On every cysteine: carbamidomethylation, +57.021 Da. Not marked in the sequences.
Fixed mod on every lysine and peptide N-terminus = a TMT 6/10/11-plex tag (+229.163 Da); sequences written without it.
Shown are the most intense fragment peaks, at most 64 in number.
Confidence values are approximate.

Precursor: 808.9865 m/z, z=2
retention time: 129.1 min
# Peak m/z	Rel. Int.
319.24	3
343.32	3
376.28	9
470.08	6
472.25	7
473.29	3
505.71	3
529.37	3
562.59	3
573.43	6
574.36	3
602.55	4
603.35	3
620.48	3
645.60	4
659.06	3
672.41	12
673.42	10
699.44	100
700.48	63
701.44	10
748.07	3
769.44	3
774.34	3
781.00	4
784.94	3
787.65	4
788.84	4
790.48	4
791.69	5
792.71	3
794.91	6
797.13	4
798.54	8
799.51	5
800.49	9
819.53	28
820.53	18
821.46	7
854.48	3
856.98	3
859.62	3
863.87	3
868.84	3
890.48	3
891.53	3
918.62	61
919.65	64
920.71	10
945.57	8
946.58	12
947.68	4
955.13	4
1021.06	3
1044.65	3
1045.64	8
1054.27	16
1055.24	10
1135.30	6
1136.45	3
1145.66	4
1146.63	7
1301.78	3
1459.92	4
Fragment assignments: 376.28 = y1 +K, 699.44 = y4 +PPE, 798.54 = y5 +V, 945.57 = y6 +F, 1044.65 = y7 +V, 1145.66 = y8 +T, 343.32 = b1 +L, 472.25 = b2 +E, 672.41 = b4 +TV, 819.53 = b5 +F, 918.62 = b6 +V, 799.51 = y5 isotope, 820.53 = b5 isotope
Proposed sequence: LETVFVPPEK
P(correct): 99%
Competing matches: none
Mods: only the fixed ones | Mass error: -0.4 ppm | Cleavages seen: 7 of 9 | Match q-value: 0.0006 | Taxon: Homo sapiens | Order taken from the database: P7-E9

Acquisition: The sample analysed here came from Homo sapiens. Proteolytic enzyme: trypsin. Instrument: Orbitrap Fusion (fragmentation by CID). Fragments were measured at unit resolution, so match them within 0.5 m/z.